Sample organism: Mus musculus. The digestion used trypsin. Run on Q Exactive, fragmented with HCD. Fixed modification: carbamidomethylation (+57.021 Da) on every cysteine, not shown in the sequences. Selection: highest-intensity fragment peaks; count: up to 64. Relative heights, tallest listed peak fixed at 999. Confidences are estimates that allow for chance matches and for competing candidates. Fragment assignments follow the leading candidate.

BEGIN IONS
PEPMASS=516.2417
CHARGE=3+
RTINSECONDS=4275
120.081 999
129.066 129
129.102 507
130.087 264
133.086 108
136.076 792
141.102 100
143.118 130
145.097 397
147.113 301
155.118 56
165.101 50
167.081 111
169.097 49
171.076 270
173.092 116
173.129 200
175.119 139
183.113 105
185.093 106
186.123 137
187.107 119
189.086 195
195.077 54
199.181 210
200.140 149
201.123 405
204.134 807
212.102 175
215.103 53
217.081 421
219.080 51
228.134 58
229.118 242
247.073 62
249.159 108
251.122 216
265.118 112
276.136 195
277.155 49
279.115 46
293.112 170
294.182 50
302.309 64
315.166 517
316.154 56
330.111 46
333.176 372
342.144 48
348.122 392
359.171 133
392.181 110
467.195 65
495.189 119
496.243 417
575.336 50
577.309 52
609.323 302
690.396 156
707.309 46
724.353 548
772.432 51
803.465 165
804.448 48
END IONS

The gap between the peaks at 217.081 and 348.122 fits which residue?
Taking the difference yields 131.041, in agreement with methionine (M), residue mass 131.040.

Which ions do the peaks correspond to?
120.081 imm. F | 129.102 y1-H2O | 130.087 y1-NH3 | 136.076 imm. Y | 147.113 y1 | 173.129 int TV-CO | 183.113 int TV-H2O | 186.123 y2-H2O | 187.107 y2-NH3 | 189.086 a2 | 201.123 int TV | 204.134 y2 | 215.103 int VD | 217.081 b2 | 219.080 int DM-CO | 229.118 int DL | 247.073 int DM | 249.159 int LY-CO | 251.122 int MF-CO | 265.118 int YE-CO | 276.136 int FQ | 277.155 int LY | 279.115 int MF | 293.112 int YE | 315.166 y3-H2O | 330.111 b3-H2O | 333.176 y3 | 348.122 b3 | 392.181 int DLY | 467.195 a4 | 495.189 b4 | 496.243 y4 | 609.323 y5 | 724.353 y6

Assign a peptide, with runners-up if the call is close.
1. TDMFQTVDLYEGK 99%